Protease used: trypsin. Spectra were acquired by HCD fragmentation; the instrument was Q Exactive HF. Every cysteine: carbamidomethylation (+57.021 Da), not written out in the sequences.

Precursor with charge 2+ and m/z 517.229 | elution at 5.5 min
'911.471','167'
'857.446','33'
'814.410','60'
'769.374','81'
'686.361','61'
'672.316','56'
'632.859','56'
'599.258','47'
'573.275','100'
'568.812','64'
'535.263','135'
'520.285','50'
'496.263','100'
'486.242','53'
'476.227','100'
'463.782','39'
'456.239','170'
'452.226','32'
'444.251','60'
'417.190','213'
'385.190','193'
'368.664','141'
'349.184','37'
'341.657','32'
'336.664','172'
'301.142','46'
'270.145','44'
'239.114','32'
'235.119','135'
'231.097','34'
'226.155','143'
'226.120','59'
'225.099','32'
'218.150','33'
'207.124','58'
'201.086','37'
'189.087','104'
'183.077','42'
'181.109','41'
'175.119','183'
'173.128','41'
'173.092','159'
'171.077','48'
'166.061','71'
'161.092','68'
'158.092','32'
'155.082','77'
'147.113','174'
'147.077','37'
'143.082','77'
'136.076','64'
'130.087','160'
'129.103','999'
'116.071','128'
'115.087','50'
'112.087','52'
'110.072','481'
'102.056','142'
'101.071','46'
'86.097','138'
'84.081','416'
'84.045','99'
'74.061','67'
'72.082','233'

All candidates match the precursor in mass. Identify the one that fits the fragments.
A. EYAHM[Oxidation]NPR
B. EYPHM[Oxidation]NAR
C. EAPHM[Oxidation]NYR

The answer is C. b and y ions matched in the spectrum: 1 for A, 1 for B and 6 for C.

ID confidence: almost certain
Peaks accounted for: 175.119 (y1) | 452.226 (y3) | 599.258 (y4) | 368.664 (y5++) | 417.190 (y6++) | 201.086 (b2) | 158.092 (y1-NH3) | 535.263 (y4-CH4SO) | 336.664 (y5-CH4SO++) | 769.374 (y6-CH4SO) | 385.190 (y6-CH4SO++) | 183.077 (b2-H2O) | 102.056 (a1) | 173.092 (a2) | 270.145 (a3) | 84.045 (E-H2O immonium) | 110.072 (H immonium) | 112.087 (R-NH3 immonium) | 136.076 (Y immonium)
Probably mixed in: STVKPKPQLSHSSR/3 at m/z 517.96, with 189.087 (b2) | 349.184 (y3) | 486.242 (y4) | 573.275 (y5) | 686.361 (y6) | 911.471 (y8)